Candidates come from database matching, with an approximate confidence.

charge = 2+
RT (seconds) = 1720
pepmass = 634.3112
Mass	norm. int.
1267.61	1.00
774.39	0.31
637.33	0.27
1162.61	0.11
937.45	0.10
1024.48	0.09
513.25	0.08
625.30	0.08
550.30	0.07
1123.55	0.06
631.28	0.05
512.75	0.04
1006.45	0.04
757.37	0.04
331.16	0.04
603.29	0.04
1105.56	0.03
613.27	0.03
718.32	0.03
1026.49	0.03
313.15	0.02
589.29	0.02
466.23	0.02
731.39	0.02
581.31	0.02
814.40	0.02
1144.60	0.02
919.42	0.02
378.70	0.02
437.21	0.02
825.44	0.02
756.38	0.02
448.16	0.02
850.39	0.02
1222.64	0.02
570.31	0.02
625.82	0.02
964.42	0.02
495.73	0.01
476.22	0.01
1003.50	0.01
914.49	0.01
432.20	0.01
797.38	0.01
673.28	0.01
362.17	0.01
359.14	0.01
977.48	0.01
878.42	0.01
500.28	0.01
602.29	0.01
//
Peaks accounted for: 437.21 is y3; 550.30 is y4; 637.33 is y5; 774.39 is y6; 937.45 is y7; 1024.48 is y8; 512.75 is y8(2+); 1123.55 is y9; 331.16 is b4; 631.28 is b6; 718.32 is b7; 756.38 is y6-18; 757.37 is y6-17; 378.70 is y6-18(2+); 919.42 is y7-18; 1105.56 is y9-18; 313.15 is b4-18; 476.22 is b5-18; 613.27 is b6-18; 625.30 is prec-18(2+); 1267.61 is prec
Putative peptide: GSVSYHSIFDR
Chance of being right: 0.99
Modifications: none; Molecular formula: C56H82N16O18; Calculated monoisotopic mass: 1266.5993 Da; Backbone bonds with an ion: 7 of 10; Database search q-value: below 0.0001; Precursor neutral mass: 1266.608 Da

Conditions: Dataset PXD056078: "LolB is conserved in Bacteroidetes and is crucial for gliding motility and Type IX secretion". The sample was sourced from Flavobacterium johnsoniae. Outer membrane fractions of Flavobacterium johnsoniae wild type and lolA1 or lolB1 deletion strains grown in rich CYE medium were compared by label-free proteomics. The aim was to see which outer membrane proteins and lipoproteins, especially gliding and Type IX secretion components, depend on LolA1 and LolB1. Membranes pelleted by ultracentrifugation, inner membrane solubilized with N-lauroylsarcosine; FASP trypsin digestion; nanoElute2 60 min gradient, C18 25 cm column; timsTOF Pro PASEF; PEAKS label-free quantification. Protease for the digest: trypsin. Instrument for these spectra: timsTOF Pro.